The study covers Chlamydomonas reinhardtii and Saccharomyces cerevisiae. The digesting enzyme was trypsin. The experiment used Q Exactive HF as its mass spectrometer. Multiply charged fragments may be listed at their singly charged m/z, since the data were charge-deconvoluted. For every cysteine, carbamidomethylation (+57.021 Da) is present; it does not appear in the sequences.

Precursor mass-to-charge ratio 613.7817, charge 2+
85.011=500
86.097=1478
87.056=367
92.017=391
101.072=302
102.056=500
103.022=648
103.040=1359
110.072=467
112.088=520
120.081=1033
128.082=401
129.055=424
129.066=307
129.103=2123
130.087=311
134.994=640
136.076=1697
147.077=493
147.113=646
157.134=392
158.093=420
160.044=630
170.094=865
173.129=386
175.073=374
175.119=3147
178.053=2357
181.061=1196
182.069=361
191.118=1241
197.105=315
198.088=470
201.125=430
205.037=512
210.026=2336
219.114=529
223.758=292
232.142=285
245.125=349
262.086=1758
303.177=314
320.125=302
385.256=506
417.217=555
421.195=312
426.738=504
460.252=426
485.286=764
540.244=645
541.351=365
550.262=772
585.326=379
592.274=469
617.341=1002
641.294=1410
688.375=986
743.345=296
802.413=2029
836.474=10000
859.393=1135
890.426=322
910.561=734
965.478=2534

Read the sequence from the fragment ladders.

The neutral mass calculated from the precursor m/z 613.7817 and charge 2+ is 1225.549 Da.

The y-ion series, read from the C-terminus, with a start of 19.018 (water plus a proton):
y1 175.119: +156.101 = R
y2 303.177: +128.058 = Q
y3 417.217: +114.040 = N
y5 617.341: +200.124 = a gap (could be L/I + S, or T + V, in either order)
y6 688.375: +71.034 = A
y7 802.413: +114.038 = N
y8 965.478: +163.065 = Y
MH+ exceeds the last y ion by 261.08, corresponding to a gap (could be C(+57.02) + T, or M(+15.99) + N, in either order)

Combined: {261.08}YNA{200.124}NQR. These steps give only the mass of each gap.

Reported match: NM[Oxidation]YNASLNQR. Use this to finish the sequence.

The gap of 261.08 is NM[Oxidation], calculated 261.078.
The gap of 200.124 is SL, calculated 200.116.
Total: 1225.551 Da calculated, 1225.549 Da from the precursor.

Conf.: high
Peak assignments: immonium L/I 86.097, a1+ 87.056, immonium Q 101.072, immonium R-NH3 112.088, immonium Y 136.076, y1-NH3+ 158.093, y1+ 175.119, b2-CH4SO+ 198.088, b2+ 262.086, y2+ 303.177, y3+ 417.217, y5+ 617.341, y6+ 688.375, y7+ 802.413, y8+ 965.478